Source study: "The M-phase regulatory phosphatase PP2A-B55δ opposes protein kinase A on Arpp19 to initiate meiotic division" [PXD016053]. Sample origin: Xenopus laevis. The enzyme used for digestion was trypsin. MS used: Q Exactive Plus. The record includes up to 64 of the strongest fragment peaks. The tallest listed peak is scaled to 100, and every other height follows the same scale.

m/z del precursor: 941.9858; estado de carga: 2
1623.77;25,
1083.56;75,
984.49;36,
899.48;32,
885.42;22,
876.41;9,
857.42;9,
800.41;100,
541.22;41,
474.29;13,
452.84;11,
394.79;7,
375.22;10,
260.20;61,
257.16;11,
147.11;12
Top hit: AGGVASGFTHVVPNDVDIK
Assignment confidence: strong
PTMs: none
Molecular formula: C83H131N23O27
Theoretical neutral mass: 1881.9585 Da
Mass error: -0.8 ppm
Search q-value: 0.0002
Neutral mass: 1881.957 Da
Order not fixed by the main ion series: A1-H10, P13-D15
Fragment matches: 800.41 y7 | 1083.56 b12 | 260.20 y2 | 541.22 int. PNDVD | 984.49 b11 | 899.48 y8 | 1623.77 b17 | 885.42 b10 | 474.29 y4 | 147.11 y1 | 375.22 y3 | 857.42 a10